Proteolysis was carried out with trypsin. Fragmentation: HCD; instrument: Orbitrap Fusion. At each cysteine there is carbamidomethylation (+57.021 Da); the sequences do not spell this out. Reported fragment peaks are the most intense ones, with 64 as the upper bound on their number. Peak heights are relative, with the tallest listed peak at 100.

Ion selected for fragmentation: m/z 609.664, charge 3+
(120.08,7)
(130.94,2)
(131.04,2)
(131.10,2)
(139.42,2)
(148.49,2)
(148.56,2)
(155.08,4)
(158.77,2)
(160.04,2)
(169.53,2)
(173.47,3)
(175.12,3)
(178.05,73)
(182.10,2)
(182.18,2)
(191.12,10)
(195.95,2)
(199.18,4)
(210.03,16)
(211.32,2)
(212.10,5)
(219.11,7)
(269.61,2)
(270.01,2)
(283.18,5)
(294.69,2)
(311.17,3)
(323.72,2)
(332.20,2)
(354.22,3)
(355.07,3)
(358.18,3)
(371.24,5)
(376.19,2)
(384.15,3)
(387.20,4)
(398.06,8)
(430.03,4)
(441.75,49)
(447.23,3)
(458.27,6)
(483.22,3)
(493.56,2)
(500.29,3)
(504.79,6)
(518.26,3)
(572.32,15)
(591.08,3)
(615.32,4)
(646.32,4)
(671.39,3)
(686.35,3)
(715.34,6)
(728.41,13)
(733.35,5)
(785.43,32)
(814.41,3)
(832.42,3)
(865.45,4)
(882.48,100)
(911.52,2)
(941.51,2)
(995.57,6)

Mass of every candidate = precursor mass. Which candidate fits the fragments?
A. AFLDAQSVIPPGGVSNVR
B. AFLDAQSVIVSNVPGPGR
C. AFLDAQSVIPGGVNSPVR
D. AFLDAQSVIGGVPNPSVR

Chosen: C (AFLDAQSVIPGGVNSPVR). Count of matched b and y ions: 12 for A, 11 for B, 17 for C and 13 for D.

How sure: very high, 99%
Assignments: 120.08 -> imm(F), 155.08 -> internal PG, 175.12 -> y1, 191.12 -> a2, 212.10 -> internal PGG, 219.11 -> b2, 311.17 -> internal PGGV, 332.20 -> b3, 354.22 -> y3-NH3, 358.18 -> internal GVNS, 371.24 -> y3, 376.19 -> internal FLD, 441.75 -> y9^2, 447.23 -> b4, 458.27 -> y4, 518.26 -> b5, 572.32 -> y5, 646.32 -> b6, 671.39 -> y6, 715.34 -> b7-H2O, 728.41 -> y7, 733.35 -> b7, 785.43 -> y8, 814.41 -> b8-H2O, 832.42 -> b8, 865.45 -> y9-NH3, 882.48 -> y9, 995.57 -> y10